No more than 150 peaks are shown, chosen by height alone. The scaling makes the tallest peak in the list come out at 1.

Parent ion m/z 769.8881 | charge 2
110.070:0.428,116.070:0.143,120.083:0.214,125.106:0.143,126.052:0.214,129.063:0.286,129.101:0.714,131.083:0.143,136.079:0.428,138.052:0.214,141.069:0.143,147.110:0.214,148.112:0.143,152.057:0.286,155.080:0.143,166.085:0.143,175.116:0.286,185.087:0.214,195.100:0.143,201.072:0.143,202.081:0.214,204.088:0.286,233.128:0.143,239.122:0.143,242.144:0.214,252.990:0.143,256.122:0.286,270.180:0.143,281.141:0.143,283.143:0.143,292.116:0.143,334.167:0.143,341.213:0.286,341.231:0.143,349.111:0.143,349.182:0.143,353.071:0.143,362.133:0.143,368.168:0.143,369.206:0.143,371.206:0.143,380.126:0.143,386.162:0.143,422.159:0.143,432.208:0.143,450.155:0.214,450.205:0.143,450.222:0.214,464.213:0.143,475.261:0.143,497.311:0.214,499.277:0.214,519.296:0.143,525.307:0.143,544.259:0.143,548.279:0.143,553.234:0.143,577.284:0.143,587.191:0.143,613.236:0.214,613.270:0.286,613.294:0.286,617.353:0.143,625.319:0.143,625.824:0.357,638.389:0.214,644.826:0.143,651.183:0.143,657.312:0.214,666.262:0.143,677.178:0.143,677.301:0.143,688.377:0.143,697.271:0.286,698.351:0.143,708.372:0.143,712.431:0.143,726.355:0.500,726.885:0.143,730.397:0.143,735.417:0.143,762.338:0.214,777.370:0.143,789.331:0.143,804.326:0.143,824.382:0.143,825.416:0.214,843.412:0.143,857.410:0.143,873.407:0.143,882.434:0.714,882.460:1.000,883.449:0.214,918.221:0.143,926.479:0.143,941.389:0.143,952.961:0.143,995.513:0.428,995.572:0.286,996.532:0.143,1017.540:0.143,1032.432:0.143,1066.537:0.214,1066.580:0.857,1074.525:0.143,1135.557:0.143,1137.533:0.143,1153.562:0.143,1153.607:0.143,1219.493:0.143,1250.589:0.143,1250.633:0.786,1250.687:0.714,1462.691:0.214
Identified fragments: 147.110 -> y1 +K, 450.222 -> y4 +TDS, 613.294 -> y5 +Y, 726.355 -> y6 +I, 825.416 -> y7 +V, 882.460 -> y8 +G, 1066.580 -> y10 +AI, 1153.607 -> y11 +S, 1250.687 -> y12 +P, 625.824 -> y12(2+), 386.162 -> b4, 657.312 -> b7 +SAI, 926.479 -> b10 +GVI, 129.101 -> y1-H2O, 432.208 -> y4-H2O, 270.180 -> internal IGV
First choice: SSNPSAIGVIYTDSK, 98%
Modifications: none
Chemical formula: C66H107N17O25
Theoretical neutral mass: 1537.7624 Da
Precursor mass error: -0.5 ppm
Matched intensity: 25%
Backbone bonds with an ion: 9 of 14
Precursor neutral mass: 1537.762 Da
Order not shown by the fragments: S1-N3, A6-I7, T12-S14

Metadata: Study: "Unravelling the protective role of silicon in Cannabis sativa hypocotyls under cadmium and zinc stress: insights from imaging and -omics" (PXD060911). Source species: Cannabis sativa. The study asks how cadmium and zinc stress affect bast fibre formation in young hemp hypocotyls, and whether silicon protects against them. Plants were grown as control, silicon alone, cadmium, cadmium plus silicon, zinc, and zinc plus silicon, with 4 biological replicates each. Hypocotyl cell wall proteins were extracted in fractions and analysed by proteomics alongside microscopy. Recorded for this sample: material: hypocotyl; treatment: cadmium + silicon. Enzyme: trypsin. Fragmentation: CID; instrument: TripleTOF 6600.